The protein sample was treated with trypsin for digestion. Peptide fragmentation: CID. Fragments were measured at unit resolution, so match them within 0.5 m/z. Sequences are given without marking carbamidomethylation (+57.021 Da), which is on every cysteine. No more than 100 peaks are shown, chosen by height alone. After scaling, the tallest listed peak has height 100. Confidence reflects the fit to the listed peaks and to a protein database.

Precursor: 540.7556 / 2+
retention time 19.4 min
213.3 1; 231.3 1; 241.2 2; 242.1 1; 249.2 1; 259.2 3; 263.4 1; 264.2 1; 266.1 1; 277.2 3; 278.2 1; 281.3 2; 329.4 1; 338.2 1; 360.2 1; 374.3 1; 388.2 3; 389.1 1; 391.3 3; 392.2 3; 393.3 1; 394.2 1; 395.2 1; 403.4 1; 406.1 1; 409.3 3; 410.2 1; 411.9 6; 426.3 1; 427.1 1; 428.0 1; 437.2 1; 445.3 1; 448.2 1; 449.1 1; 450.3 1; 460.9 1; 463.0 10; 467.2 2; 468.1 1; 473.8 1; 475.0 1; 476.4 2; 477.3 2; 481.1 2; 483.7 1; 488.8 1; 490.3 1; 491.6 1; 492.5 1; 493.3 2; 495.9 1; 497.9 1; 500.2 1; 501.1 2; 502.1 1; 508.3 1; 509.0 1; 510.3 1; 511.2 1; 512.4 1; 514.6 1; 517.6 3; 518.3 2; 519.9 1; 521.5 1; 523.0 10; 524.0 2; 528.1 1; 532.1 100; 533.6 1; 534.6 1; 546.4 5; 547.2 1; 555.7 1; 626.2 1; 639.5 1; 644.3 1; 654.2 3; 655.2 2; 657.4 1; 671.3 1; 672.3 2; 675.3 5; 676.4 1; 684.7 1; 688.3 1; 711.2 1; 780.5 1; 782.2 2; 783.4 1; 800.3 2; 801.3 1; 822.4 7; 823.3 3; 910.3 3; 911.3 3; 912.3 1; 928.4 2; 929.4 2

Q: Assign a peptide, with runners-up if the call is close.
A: EEFEHQQK[+6.0201]
Assignment confidence: 0.99

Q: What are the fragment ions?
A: 409.3 y3, 546.4 y4, 675.3 y5, 822.4 y6, 411.9 y6++, 259.2 b2, 672.3 b5, 391.3 y3-H2O, 241.2 b2-H2O, 388.2 b3-H2O, 654.2 b5-H2O, 910.3 b7-H2O, 911.3 b7-NH3, 532.1 precursor-H2O++, 389.1 b3-H2O M+1, 410.2 y3 M+1, 547.2 y4 M+1, 655.2 b5-H2O M+1, 676.4 y5 M+1, 823.3 y6 M+1, 912.3 b7-NH3 M+1

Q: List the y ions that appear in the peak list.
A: y3, y4, y5 and y6.

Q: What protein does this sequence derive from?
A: Heat shock cognate 71 kDa protein (Hspa8, P63017), residues 590 to 597.